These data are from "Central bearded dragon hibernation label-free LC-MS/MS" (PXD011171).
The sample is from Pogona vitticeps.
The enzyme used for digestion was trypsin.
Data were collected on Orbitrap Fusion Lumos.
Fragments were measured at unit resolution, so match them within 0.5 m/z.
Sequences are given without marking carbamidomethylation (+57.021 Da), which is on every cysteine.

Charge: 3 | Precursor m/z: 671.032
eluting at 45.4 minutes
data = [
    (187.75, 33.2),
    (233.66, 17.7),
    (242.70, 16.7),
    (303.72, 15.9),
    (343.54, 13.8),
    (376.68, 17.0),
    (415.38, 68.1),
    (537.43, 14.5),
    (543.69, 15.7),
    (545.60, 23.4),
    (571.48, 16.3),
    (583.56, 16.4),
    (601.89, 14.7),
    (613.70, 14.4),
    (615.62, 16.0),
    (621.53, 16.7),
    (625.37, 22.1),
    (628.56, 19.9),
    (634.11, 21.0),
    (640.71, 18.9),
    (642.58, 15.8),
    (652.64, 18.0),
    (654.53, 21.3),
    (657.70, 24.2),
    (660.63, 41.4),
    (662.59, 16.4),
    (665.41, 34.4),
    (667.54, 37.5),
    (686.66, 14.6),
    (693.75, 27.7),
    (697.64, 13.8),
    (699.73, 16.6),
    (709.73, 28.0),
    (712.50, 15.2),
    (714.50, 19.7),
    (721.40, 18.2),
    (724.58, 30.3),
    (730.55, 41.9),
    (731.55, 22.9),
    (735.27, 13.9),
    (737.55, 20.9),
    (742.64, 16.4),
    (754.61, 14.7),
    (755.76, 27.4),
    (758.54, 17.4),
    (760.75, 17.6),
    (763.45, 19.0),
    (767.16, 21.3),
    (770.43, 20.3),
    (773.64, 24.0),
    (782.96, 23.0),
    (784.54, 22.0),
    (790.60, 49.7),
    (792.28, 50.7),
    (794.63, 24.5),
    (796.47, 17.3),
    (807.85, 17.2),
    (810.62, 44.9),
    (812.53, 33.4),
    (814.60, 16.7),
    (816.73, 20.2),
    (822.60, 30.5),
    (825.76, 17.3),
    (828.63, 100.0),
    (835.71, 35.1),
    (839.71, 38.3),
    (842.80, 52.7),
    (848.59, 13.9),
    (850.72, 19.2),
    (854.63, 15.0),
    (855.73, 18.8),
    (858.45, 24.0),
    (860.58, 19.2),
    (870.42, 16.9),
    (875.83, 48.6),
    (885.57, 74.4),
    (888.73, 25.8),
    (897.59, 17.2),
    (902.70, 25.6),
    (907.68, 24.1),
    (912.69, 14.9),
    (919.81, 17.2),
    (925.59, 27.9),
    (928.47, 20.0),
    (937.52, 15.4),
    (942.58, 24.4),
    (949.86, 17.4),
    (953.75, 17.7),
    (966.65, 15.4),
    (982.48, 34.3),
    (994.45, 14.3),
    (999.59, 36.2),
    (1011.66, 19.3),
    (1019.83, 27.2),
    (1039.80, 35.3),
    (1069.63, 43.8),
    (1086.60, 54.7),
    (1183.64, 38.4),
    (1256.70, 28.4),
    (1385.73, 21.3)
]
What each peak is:
y7: 828.63
y8: 942.58
y9: 999.59
y10: 1086.60
y12: 1256.70
y13: 1385.73
y13++: 693.75
y17++: 885.57
y18++: 949.86
b8: 812.53
b9: 925.59
b11: 1069.63
b12: 1183.64
b16++: 790.60
b12-H2O++: 583.56
b14-H2O++: 667.54
a8: 784.54
prec-H2O+++: 665.41
Top hit: LKTSPVEGLSGNPADLEKR
Estimated probability: 99%
Molecular formula: C86H147N25O30
Intensity explained: 27%
Protein match: Calcium-transporting ATPase (ATP2B4, A0ABM5G715)
Position in protein: 59-77
Neutral mass: 2010.074 Da
Order not shown by the fragments: T3-V6, P13-L16, E17-R19